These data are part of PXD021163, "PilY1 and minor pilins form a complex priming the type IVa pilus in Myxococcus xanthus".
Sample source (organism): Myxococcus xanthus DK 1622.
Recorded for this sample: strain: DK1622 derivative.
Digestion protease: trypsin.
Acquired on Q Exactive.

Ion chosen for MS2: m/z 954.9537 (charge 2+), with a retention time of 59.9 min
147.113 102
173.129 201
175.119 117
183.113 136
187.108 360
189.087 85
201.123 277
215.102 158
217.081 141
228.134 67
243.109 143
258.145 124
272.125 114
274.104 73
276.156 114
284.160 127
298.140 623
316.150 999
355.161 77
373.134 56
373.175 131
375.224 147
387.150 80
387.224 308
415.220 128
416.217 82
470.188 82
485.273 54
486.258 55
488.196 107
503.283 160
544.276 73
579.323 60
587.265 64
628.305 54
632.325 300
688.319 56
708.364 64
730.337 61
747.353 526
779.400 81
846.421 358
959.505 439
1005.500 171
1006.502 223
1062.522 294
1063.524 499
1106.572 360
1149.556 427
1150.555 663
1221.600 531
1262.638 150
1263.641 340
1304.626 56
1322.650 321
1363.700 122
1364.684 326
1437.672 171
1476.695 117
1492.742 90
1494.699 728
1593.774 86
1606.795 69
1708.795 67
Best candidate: VTDVGDTN[Deamidated]FLVDEQVEK, probability 0.99
Theoretical neutral mass: 1907.9000 Da | Mass error: -3.8 ppm | Bond coverage: 15 of 16 | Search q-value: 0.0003 | From protein: DNA-directed RNA polymerase subunit beta' (rpoC, Q1D7U2) | Protein positions: 1257-1273 | Neutral mass: 1907.893 Da
Marked peaks: 147.113 is y1+ | 276.156 is y2+ | 375.224 is y3+ | 503.283 is y4+ | 632.325 is y5+ | 747.353 is y6+ | 846.421 is y7+ | 959.505 is y8+ | 1106.572 is y9+ | 1221.600 is y10+ | 1322.650 is y11+ | 1437.672 is y12+ | 1494.699 is y13+ | 1593.774 is y14+ | 1708.795 is y15+ | 201.123 is b2+ | 316.150 is b3+ | 415.220 is b4+ | 587.265 is b6+ | 688.319 is b7+ | 258.145 is y2-H2O+ | 485.273 is y4-H2O+ | 486.258 is y4-NH3+ | 1476.695 is y13-H2O+ | 183.113 is b2-H2O+ | 298.140 is b3-H2O+ | 173.129 is a2+ | 387.224 is a4+ | 187.108 is internal DV-CO | 189.087 is internal TD-CO | 215.102 is internal DV | 217.081 is internal TD | 228.134 is internal QV | 272.125 is internal DVG | 274.104 is internal GDT | 373.134 is internal DEQ | 373.175 is internal TDVG | 387.150 is internal DVGD